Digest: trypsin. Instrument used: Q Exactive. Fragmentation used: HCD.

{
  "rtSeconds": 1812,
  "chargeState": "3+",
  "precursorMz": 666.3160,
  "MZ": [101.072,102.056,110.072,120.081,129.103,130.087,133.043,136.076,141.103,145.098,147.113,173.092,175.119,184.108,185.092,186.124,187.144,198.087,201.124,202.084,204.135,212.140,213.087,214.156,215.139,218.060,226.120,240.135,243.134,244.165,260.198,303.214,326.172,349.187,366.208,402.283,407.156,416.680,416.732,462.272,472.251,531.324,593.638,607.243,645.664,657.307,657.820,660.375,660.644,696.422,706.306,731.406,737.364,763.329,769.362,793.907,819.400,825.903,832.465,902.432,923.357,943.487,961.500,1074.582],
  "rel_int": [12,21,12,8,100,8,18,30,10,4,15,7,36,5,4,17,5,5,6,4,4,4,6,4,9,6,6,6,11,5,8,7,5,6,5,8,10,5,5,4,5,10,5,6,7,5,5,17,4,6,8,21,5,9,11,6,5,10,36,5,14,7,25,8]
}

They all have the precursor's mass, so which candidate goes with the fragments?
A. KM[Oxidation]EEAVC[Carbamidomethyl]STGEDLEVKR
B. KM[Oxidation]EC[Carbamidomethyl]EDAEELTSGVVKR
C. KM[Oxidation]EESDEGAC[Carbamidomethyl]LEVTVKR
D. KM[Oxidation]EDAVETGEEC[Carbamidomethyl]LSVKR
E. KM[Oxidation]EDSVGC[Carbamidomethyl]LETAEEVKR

Answer E: KM[Oxidation]EDSVGC[Carbamidomethyl]LETAEEVKR. b and y ions matched: 4 for A, 3 for B, 3 for C, 3 for D and 15 for E.

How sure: very strong, 99%
Labelled peaks: 102.056 -> E immonium; 133.043 -> C(cam) immonium; 175.119 -> y1; 212.140 -> b2-CH4SO; 303.214 -> y2; 366.208 -> y6²⁺; 402.283 -> y3; 416.732 -> y7²⁺; 472.251 -> y8-H2O²⁺; 531.324 -> y4; 607.243 -> b5; 660.375 -> y5; 660.644 -> precursor-NH3³⁺; 706.306 -> b6; 731.406 -> y6; 763.329 -> b7; 832.465 -> y7; 923.357 -> b8; 943.487 -> y8-H2O; 961.500 -> y8; 1074.582 -> y9